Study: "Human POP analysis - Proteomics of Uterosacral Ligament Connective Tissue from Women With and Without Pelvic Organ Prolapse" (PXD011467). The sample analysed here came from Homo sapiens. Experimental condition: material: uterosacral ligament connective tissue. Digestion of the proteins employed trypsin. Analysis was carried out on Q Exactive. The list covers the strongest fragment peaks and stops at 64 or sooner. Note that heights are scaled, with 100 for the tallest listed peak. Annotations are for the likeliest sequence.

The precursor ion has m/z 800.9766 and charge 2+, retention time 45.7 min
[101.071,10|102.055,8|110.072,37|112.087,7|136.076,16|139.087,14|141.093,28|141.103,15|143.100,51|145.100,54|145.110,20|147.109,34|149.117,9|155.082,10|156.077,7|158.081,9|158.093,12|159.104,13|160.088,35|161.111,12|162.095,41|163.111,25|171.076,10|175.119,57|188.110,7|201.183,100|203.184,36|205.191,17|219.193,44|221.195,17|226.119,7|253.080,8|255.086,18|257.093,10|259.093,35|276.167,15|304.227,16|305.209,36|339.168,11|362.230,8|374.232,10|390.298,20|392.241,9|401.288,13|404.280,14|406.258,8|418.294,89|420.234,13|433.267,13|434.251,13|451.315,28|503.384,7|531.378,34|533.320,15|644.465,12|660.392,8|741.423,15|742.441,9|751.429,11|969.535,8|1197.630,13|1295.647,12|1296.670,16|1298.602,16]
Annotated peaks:
mz,ion
418.29,b1
531.38,b2
451.32,y1
390.30,a1
136.08,imm Y
644.47,b3
503.38,a2
Best candidate: [iTRAQ8plex]-LLIYDNNK[iTRAQ8plex]
Posterior probability: 90%
Calculated mass: 1599.9446 Da; Explained intensity: 16%; Bond coverage: 4 of 7; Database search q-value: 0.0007; Precursor neutral mass: 1599.939 Da; Stretches of unproven order: Y4-N7